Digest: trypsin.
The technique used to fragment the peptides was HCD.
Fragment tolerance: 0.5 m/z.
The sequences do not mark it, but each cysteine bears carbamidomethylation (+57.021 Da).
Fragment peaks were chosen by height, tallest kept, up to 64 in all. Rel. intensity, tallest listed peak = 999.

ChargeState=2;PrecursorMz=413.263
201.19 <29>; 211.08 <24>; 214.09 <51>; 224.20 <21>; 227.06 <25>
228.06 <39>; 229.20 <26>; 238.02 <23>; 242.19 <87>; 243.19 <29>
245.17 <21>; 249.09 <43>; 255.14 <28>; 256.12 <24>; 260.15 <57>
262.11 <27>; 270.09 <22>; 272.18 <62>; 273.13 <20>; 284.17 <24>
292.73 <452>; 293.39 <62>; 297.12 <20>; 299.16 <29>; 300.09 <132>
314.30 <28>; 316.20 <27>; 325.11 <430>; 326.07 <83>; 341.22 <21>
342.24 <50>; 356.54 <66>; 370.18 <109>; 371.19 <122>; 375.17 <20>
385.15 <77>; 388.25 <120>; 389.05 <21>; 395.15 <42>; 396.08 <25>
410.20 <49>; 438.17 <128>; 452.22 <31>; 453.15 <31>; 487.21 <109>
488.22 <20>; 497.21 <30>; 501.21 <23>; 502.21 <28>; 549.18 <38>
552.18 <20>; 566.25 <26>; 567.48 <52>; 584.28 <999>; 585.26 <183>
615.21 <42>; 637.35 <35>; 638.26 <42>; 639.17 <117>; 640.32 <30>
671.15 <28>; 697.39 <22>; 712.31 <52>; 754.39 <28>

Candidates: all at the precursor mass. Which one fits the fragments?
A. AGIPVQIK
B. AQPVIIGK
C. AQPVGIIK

Choice A, AGIPVQIK.

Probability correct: 99%
Annotated peaks: 584.28 is y5, 292.73 is y5^2, 585.26 is y5+i, 438.17 is b5, 371.19 is y3-17, 388.25 is y3, 370.18 is y3-18, 487.21 is y4, 242.19 is b3, 260.15 is y2, 214.09 is a3, 754.39 is y7, 566.25 is b6, 697.39 is y6, 488.22 is y4+i